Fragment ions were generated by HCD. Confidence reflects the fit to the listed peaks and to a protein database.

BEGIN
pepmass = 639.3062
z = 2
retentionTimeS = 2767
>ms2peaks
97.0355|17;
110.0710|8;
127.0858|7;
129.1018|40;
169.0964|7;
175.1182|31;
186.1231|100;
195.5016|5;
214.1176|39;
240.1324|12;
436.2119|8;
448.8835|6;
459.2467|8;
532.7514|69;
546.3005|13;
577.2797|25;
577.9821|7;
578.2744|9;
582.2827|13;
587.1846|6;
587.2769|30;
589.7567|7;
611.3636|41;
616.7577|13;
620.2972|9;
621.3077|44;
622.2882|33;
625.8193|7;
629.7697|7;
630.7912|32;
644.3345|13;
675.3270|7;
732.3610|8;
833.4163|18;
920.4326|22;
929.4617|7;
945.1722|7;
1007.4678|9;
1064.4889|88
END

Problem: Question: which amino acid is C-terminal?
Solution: It is arginine (R).

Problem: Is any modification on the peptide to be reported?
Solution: No, there is none to report.

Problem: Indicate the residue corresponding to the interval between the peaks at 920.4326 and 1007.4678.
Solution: The spacing comes out at 87.0352. That corresponds to serine (S), residue mass 87.0320.

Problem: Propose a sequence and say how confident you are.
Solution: NVGSSTGEKNER
How sure: 99%
Other possibilities: none

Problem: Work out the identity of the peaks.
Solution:
175.1182 → y1
186.1231 → a2
214.1176 → b2
532.7514 → y10^2+
546.3005 → y4
582.2827 → y11^2+
630.7912 → precursor-17^2+
732.3610 → y6
833.4163 → y7
920.4326 → y8
1007.4678 → y9
1064.4889 → y10